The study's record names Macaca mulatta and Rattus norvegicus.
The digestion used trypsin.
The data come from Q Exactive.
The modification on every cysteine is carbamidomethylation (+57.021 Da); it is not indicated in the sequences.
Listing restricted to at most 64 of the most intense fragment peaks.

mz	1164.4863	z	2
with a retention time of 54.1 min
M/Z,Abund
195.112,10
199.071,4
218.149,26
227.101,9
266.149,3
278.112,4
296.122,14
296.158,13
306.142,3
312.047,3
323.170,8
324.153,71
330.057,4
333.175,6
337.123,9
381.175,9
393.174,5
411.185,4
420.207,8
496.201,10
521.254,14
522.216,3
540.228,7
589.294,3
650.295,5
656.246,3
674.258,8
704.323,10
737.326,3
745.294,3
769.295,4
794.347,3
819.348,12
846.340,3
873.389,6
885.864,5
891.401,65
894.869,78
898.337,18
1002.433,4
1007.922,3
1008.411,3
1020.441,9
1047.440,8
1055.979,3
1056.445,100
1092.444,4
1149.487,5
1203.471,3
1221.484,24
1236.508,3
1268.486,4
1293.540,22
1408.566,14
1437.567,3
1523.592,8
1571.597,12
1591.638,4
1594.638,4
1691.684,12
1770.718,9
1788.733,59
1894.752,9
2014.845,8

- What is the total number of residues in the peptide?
  A total of 23 residues.

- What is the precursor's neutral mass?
  Take the m/z, subtract 1.00728, multiply what remains by 2, and you get 2326.958 Da.

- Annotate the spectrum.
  [(218.149, "y2 +AK"), (333.175, "y3 +D"), (420.207, "y4 +S"), (521.254, "y5 +T"), (650.295, "y6 +E"), (737.326, "y7 +S"), (794.347, "y8 +G"), (891.401, "y9 +P"), (1020.441, "y10 +E"), (1149.487, "y11 +E"), (1236.508, "y12 +S"), (1293.540, "y13 +G"), (1408.566, "y14 +D"), (1523.592, "y15 +D"), (1594.638, "y16 +A"), (1691.684, "y17 +P"), (846.340, "y17 2+"), (1788.733, "y18 +P"), (894.869, "y18 2+"), (2014.845, "y20 +PQ[Deamidated]"), (1007.922, "y20 2+"), (1056.445, "y21 2+ +P"), (411.185, "b4"), (540.228, "b5 +Q[Deamidated]"), (1092.444, "b11"), (1437.567, "b14 +SEE"), (1591.638, "b16 +PG"), (873.389, "y9-H2O"), (1002.433, "y10-H2O"), (1770.718, "y18-H2O"), (885.864, "y18-H2O 2+"), (1047.440, "y21-H2O 2+"), (199.071, "b2-H2O"), (296.122, "b3-H2O"), (393.174, "b4-H2O"), (522.216, "b5-H2O"), (195.112, "int. PP"), (227.101, "int. PQ[Deamidated]"), (266.149, "int. PPA"), (324.153, "int. PPQ[Deamidated]"), (381.175, "int. PPAD"), (496.201, "int. PPADD"), (589.294, "int. PPQ[Deamidated]PPA")]

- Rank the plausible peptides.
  {"ESPPQ[Deamidated]PPADDGSEEPGSETSDAK": 0.99}

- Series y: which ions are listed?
  y2, y3, y4, y5, y6, y7, y8, y9, y10, y11, y12, y13, y14, y15, y16, y17, y18, y20 and y21.